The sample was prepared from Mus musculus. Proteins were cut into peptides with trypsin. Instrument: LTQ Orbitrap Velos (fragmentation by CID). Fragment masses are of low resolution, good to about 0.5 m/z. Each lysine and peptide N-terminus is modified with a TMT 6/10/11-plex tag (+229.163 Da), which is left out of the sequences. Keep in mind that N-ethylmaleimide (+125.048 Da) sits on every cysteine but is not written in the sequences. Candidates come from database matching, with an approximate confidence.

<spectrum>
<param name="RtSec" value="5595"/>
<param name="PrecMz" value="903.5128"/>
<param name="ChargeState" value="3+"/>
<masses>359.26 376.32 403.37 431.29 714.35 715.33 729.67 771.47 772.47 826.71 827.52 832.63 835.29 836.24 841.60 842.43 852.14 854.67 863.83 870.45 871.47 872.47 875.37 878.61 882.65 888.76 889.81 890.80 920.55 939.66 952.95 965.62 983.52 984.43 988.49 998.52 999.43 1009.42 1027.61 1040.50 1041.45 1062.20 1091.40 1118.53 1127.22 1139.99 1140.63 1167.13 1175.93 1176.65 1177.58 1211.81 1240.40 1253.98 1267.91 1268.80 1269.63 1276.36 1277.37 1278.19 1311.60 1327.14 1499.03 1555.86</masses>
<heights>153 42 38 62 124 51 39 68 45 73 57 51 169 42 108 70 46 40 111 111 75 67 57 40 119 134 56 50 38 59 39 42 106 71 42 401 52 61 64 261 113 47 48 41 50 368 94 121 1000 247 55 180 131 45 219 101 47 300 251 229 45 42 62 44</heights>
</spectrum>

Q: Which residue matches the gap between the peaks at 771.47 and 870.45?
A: With a residue mass of 99.07, valine (V) matches the gap of 98.98.

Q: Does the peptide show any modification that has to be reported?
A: None to report.

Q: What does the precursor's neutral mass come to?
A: Computed: 2707.517 Da. Method: (m/z − 1.00728) × 3.

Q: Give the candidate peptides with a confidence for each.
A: GGSPGEGVLGPPPPPRPVPFLDALR (almost certain)

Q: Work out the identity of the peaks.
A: 359.26 = y3 | 431.29 = b3 | 714.35 = b6 | 715.33 = b6 isotope | 771.47 = b7 | 835.29 = y15++ | 841.60 = b16++ | 863.83 = y16++ | 870.45 = b8 | 871.47 = b8 isotope | 939.66 = b18++ | 965.62 = b9-H2O | 983.52 = b9 | 984.43 = b9 isotope | 998.52 = y19++ | 1027.61 = y9 | 1040.50 = b10 | 1041.45 = b10 isotope | 1091.40 = y21++ | 1139.99 = y22++ | 1167.13 = b22-NH3++ or b22-H2O++ | 1175.93 = b22++ | 1211.81 = y24++ | 1267.91 = b24++

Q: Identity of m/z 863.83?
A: The signal at m/z 863.83 is annotated y16++: the last 16 residues (GPPPPPRPVPFLDALR), charge 2+.

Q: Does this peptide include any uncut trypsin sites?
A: No missed sites.

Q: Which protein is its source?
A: Integrator complex subunit 5 (Ints5, Q8CHT3), residues 453 to 477.